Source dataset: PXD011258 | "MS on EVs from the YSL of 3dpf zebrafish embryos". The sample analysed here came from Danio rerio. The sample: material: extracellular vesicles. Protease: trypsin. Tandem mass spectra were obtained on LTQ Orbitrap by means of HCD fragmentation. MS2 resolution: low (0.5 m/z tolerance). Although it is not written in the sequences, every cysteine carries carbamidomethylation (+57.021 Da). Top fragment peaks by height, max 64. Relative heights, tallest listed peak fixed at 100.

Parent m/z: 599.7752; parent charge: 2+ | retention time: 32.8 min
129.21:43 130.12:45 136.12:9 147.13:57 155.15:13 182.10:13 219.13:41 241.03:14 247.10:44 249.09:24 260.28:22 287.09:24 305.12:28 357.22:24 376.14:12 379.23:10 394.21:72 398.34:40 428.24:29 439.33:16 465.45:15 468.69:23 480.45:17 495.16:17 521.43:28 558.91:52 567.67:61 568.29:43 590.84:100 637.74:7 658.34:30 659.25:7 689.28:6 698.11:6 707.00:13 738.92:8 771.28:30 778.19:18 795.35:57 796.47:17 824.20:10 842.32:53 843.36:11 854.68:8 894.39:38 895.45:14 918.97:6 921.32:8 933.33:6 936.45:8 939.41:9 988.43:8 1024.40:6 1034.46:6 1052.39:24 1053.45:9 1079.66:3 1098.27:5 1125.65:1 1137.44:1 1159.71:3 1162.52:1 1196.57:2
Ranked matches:
1) (ac)-DM(ox)VHDDAPLK - 45%
2) anything else - 55%
Neutral mass: 1197.536 Da
Annotation:
130.12	a_1+
147.13	y_1+
260.28	y_2+
287.09	b_2-H2O+
305.12	b_2+
357.22	y_3+
376.14	a_3+
398.34	y_7++
428.24	y_4+
521.43	y_9++
590.84	parent-H2O++
658.34	y_6+
659.25	y_6+ M+1
771.28	b_6+
795.35	y_7+
796.47	y_7+ M+1
824.20	b_7-H2O+
842.32	b_7+
843.36	b_7+ M+1
894.39	y_8+
895.45	y_8+ M+1
921.32	b_8-H2O+
939.41	b_8+
1034.46	b_9-H2O+
1052.39	b_9+
1053.45	b_9+ M+1